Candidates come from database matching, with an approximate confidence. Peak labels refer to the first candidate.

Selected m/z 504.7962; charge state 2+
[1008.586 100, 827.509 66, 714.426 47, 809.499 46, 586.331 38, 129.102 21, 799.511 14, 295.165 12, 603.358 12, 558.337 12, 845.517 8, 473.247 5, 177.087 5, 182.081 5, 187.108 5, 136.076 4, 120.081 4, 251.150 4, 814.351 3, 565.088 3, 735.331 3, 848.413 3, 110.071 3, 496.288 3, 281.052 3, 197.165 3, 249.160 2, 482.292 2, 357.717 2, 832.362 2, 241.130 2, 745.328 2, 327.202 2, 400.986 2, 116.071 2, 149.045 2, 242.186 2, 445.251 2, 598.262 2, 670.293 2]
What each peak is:
  182.08 y1 +Y
  295.17 y2 +L
  473.25 b5
  586.33 b6 +I
  714.43 b7 +K
  357.72 b7^2+
  827.51 b8 +L
  241.13 b2-17
  809.50 b8-18
  445.25 a5
  558.34 a6
  799.51 a8
  496.29 parent-17^2+
  1008.59 parent
  242.19 IK internal
  136.08 Y immonium
Top hit: TRSGAIKLY (98%)
Mods: none | Monoisotopic mass: 1007.5764 Da | Share of listed intensity explained: 78% | Bond coverage: 4 of 8 | Residues whose order the peaks leave open: T1-A5

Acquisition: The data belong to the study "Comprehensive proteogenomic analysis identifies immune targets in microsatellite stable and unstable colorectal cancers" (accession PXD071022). Derived from Homo sapiens. Conditions of this sample: material: primary tumor tissue (colon); clinical group: colorectal adenocarcinoma; extract: HLA class I peptides (W6/32 immunoprecipitation). Proteolytic digestion was not part of the sample preparation. Instrument = Orbitrap Ascend.